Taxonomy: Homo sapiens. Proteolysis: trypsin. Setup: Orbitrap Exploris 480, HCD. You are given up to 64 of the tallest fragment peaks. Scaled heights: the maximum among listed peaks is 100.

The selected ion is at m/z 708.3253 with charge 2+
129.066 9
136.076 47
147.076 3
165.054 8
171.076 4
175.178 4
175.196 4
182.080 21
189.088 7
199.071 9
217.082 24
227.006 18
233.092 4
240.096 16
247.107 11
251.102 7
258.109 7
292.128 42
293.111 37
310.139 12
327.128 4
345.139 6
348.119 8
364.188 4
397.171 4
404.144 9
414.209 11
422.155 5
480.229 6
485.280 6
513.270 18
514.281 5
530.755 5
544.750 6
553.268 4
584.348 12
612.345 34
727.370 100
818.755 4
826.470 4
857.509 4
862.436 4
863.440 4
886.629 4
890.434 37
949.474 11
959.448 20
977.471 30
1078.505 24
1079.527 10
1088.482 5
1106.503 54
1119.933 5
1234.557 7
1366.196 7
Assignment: ARGEVVDYSEQY
Confidence: very strong, 99%
PTMs: none
Molecular formula: C61H90N16O23
Monoisotopic mass: 1414.6365 Da
Explained intensity: 80%
Cleavages seen: 8 of 11
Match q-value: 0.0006
From protein: Histone acetyltransferase KAT6A (KAT6A, Q92794)
Location: 426-437
Taxon: Homo sapiens
Stretches of unproven order: A1-E4
What each peak is:
182.080,y1
310.139,y2
414.209,b4
513.270,b5
612.345,b6
727.370,b7
364.188,b7++
890.434,b8
977.471,b9
1106.503,b10
1234.557,b11
292.128,y2-H2O
293.111,y2-NH3
422.155,y3-NH3
959.448,b9-H2O
480.229,b9-H2O++
1088.482,b10-H2O
544.750,b10-H2O++
485.280,a5
584.348,a6
862.436,a8
949.474,a9
189.088,int. SE-CO
199.071,int. SE-H2O
217.082,int. SE
233.092,int. YS-H2O
240.096,int. EQ-H2O
251.102,int. YS
258.109,int. EQ
327.128,int. SEQ-H2O
345.139,int. SEQ
136.076,imm. Y
863.440,a8 iso1